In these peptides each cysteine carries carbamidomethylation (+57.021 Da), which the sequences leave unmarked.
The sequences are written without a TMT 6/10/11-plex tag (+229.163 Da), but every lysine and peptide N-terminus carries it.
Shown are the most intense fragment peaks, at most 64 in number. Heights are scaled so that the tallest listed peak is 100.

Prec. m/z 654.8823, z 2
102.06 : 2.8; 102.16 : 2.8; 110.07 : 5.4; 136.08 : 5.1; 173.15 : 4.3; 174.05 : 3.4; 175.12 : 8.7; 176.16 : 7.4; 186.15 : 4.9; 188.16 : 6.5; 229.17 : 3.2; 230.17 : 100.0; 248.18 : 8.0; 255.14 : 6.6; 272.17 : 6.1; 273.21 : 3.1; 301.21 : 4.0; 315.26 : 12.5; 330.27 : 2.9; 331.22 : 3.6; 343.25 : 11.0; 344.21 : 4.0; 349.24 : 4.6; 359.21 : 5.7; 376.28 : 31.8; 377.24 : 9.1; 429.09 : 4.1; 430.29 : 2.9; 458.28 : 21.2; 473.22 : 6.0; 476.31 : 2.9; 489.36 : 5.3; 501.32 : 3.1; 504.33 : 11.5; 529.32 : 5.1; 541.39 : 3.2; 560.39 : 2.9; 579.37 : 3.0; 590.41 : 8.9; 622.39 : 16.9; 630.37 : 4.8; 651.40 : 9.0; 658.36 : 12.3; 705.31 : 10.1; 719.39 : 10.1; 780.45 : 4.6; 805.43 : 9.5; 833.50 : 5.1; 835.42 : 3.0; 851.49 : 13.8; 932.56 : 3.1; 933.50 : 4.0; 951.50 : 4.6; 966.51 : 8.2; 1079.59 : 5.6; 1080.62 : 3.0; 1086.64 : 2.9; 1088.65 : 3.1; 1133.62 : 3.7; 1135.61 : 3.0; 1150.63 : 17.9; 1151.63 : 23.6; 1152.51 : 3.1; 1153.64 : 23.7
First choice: IDAEFQK (98%)
Molecular formula: C54[13C]8H99N11[15N]2O17
Calculated monoisotopic mass: 1307.7491 Da
Share of listed intensity explained: 48%
Bond coverage: 6 of 6
Peak identities: 230.17 intact tag, 376.28 y_1, 458.28 b_2, 851.49 y_5, 315.26 a_1, 658.36 b_4, 504.33 y_2, 343.25 b_1, 805.43 b_5, 651.40 y_3, 966.51 y_6, 529.32 b_3, 630.37 a_4, 780.45 y_4, 933.50 b_6, 501.32 a_3, 430.29 a_2, 102.06 immonium E

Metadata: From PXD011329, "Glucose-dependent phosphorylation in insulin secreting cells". Sample: Rattus norvegicus. Experimental condition: strain: INS-1E; material: cell lysate; medium: Krebs-Ringer bicarbonate HEPES buffer; multiplexed conditions: high glucose 16.7 mM and low glucose 2.5 mM at 5, 30 and 60 min. The protease used was trypsin. Instrument for these spectra: LTQ Orbitrap Elite.